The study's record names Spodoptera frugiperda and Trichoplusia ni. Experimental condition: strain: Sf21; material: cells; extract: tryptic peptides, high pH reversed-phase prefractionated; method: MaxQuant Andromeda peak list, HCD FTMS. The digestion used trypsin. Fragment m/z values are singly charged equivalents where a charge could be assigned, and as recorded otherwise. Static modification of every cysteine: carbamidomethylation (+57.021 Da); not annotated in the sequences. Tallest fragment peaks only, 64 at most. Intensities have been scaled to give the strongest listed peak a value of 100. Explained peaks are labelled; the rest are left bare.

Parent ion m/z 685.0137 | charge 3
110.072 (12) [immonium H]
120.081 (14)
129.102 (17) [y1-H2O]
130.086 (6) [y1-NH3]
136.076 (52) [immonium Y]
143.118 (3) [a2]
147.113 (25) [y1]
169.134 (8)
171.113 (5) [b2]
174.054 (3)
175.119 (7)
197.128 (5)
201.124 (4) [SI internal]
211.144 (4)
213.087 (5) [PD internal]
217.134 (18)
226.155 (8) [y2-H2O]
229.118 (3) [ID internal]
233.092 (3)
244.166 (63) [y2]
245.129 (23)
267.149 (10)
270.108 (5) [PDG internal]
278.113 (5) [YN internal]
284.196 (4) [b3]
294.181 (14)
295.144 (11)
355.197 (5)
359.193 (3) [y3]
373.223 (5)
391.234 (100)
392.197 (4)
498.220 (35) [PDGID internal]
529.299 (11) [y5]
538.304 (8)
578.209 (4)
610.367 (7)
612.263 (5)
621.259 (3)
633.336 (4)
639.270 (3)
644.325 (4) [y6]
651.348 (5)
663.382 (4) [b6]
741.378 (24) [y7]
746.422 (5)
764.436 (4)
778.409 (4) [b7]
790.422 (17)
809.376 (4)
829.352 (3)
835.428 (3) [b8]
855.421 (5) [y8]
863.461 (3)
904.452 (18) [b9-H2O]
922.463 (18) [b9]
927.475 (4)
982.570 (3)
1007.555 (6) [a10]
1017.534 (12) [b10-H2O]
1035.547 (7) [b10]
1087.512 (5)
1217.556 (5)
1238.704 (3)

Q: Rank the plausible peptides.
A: IGIIEHDGSIYNPDGIDPK
Match confidence: 0.99
Other possibilities: none

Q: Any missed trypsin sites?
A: There are none.